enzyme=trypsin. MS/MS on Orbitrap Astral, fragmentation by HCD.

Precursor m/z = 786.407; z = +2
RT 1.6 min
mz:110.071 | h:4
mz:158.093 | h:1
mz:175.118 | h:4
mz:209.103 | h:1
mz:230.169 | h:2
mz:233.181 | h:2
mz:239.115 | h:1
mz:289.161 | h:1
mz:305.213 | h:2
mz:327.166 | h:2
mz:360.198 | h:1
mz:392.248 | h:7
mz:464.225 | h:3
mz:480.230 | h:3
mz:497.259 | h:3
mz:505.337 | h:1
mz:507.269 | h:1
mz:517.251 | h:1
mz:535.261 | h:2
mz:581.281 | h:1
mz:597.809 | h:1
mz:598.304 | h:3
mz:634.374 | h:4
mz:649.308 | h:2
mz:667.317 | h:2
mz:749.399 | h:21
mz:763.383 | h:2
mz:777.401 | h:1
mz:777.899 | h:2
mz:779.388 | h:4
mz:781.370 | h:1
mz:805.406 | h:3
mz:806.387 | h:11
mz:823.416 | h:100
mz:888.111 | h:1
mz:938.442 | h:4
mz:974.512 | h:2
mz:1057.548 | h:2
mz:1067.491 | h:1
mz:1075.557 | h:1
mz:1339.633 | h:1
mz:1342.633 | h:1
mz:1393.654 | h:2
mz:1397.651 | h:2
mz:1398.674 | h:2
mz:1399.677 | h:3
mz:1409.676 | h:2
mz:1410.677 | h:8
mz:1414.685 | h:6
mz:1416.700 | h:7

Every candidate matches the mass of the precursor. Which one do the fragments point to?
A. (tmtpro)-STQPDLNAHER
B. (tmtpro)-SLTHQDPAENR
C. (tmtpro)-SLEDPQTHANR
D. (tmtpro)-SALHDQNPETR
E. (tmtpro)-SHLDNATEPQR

Option C. Matching b and y ions: 2 for A, 5 for B, 13 for C, 2 for D and 2 for E.

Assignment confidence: confident
Matched peaks:
m/z 823.416: y7+
m/z 749.399: b4+
m/z 806.387: y7-NH3+
m/z 392.248: b1+
m/z 175.118: y1+
m/z 938.442: y8+
m/z 110.071: H immonium
m/z 634.374: b3+
m/z 480.230: y4-NH3+
m/z 497.259: y4+
m/z 598.304: y5+
m/z 464.225: internal PQTH
m/z 805.406: y7-H2O+
m/z 974.512: b6+
m/z 305.213: intact tag
m/z 535.261: internal PQTHA
m/z 327.166: internal PQT
m/z 1057.548: b7-H2O+
m/z 777.899: p-NH3++
m/z 649.308: internal PQTHAN
m/z 1075.557: b7+
m/z 209.103: internal HA
m/z 581.281: y5-NH3+
m/z 158.093: y1-NH3+
m/z 1067.491: y9+
m/z 360.198: y3+
m/z 289.161: y2+
m/z 239.115: internal TH
m/z 777.401: p-H2O++
m/z 597.809: b8-H2O++